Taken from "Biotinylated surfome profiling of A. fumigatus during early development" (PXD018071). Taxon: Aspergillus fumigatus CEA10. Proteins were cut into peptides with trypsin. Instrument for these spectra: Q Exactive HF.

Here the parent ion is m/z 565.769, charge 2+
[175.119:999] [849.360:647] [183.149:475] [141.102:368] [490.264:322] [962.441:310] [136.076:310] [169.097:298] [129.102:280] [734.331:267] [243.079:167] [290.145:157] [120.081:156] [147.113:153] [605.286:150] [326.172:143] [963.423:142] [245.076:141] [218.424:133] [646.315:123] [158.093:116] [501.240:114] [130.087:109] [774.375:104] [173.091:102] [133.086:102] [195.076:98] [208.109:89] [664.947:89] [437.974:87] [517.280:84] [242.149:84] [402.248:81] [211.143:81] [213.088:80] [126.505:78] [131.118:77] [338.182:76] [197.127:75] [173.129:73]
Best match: APIDEDSIDR (confidence 99%)
Mods: none
Intensity explained: 59%
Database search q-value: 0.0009
Protein's organism: Aspergillus fumigatus
Residues the ladder does not order: A1-P2, S7-I8
Assignments: y1 at 175.119 | y2 at 290.145 | y4 at 490.264 | y5 at 605.286 | y6 at 734.331 | y7 at 849.360 | y8 at 962.441 | b2 at 169.097 | y1-NH3 at 158.093 | a2 at 141.102 | PI-CO internal at 183.149 | PI internal at 211.143 | DE internal at 245.076 | PID internal at 326.172